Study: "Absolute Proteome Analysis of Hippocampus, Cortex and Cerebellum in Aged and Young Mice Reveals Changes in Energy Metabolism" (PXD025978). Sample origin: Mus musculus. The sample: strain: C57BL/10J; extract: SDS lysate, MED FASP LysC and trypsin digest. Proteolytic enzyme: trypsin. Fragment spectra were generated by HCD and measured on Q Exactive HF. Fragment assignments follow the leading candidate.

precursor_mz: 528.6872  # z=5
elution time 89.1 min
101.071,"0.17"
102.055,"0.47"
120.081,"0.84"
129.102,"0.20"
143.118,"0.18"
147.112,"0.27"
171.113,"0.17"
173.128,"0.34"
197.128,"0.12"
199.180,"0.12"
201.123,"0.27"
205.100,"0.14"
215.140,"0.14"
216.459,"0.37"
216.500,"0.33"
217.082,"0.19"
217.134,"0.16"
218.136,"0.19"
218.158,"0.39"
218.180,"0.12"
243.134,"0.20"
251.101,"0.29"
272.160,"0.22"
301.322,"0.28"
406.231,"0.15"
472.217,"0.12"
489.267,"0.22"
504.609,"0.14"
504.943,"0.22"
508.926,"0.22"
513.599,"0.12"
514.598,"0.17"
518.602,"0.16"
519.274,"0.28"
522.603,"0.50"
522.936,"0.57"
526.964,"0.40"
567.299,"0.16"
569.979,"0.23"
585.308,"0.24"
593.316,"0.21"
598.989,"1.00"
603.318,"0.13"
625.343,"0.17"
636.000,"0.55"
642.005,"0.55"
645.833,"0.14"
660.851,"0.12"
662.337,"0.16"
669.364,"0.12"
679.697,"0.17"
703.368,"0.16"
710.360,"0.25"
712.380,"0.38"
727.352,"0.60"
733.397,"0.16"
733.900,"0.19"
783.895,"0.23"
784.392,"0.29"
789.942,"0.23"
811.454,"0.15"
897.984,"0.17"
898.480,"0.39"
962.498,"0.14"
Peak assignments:
  147.11 y1 +K
  625.34 y5
  712.38 y6 +S
  811.45 y7 +V
  406.23 y7(2+)
  669.36 y11(2+)
  733.40 y12(2+) +Q
  489.27 y12(3+)
  789.94 y13(2+) +L
  526.96 y13(3+)
  569.98 y14(3+) +E
  897.98 y15(2+) +S
  598.99 y15(3+)
  962.50 y16(2+) +E
  642.01 y16(3+)
  679.70 y17(3+) +L
  171.11 b2 +VA
  272.16 b3 +T
  603.32 b6 +MLS
  129.10 y1-18
  660.85 y11-17(2+)
  585.31 b6-18
  143.12 a2
  101.07 immonium Q
  102.06 immonium E
  733.90 y12(2+) iso1
Peptide matches:
* VATMLSLESELQRLQEVSGHQRK [probable]
Elemental formula: C111H191N35O37S
Calculated monoisotopic mass: 2638.3861 Da
Error: +5.1 ppm
Intensity explained: 39%
Bonds covered: 13 of 22
Taxon: Mus musculus